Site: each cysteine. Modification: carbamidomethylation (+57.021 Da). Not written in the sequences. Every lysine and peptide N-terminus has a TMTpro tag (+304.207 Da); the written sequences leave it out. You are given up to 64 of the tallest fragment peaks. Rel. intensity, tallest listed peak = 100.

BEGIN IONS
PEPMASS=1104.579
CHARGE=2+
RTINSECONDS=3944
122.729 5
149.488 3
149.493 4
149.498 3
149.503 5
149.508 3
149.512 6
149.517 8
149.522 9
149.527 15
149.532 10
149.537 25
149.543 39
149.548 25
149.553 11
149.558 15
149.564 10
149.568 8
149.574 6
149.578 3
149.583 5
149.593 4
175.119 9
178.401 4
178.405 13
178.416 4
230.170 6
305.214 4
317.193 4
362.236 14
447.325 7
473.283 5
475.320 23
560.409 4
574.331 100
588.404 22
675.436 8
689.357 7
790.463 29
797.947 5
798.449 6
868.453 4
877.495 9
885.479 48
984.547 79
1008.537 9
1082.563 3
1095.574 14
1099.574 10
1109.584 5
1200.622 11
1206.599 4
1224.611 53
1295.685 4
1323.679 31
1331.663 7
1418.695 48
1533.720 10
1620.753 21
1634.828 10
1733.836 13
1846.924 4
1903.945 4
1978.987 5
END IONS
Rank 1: GLLSDSMTDVPVDTGVAAR, probability 0.99
Calculated monoisotopic mass: 2207.1428 Da | Share of listed intensity explained: 70% | Backbone bonds with an ion: 15 of 18 | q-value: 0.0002 | Protein match: Tumor protein D54 (TPD52L2, O43399) | Species: Homo sapiens | Neutral mass: 2207.143 Da | Order not shown by the fragments: P11-V12, G15-V16
Annotated peaks: 175.119 -> y1 | 305.214 -> whole tag | 317.193 -> y3 | 362.236 -> b1 | 447.325 -> a2 | 473.283 -> y5 | 475.320 -> b2 | 560.409 -> a3 | 574.331 -> y6 | 588.404 -> b3 | 675.436 -> b4 | 689.357 -> y7 | 790.463 -> b5 | 868.453 -> y9-17 | 877.495 -> b6 | 885.479 -> y9 | 984.547 -> y10 | 1008.537 -> b7 | 1095.574 -> precursor-18^2 | 1099.574 -> y11 | 1109.584 -> b8 | 1200.622 -> y12 | 1206.599 -> b9-18 | 1224.611 -> b9 | 1295.685 -> a10 | 1323.679 -> b10 | 1331.663 -> y13 | 1418.695 -> y14 | 1533.720 -> y15 | 1620.753 -> y16 | 1634.828 -> b13 | 1733.836 -> y17 | 1846.924 -> y18

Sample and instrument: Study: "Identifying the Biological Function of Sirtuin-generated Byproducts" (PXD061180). Sample: Homo sapiens. Peptides were produced with trypsin as the protease. Fragmentation was carried out by HCD, with Orbitrap Fusion Lumos as the instrument.